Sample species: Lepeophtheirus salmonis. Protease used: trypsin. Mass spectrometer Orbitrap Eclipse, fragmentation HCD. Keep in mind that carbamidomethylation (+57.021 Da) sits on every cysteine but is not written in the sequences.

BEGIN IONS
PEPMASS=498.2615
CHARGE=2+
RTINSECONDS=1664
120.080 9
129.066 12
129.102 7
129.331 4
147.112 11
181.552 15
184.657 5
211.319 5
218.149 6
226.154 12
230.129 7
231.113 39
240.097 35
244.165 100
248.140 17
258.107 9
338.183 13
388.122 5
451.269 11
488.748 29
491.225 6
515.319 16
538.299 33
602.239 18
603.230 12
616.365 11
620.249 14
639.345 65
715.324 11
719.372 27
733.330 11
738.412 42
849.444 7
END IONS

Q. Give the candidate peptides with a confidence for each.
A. EQVTSLYR
Match probability: 99%

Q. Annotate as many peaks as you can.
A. 338.183 = y2 | 451.269 = y3 | 538.299 = y4 | 639.345 = y5 | 738.412 = y6 | 258.107 = b2 | 849.444 = y7-NH3 | 240.097 = b2-H2O

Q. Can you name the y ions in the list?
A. y2, y3, y4, y5 and y6.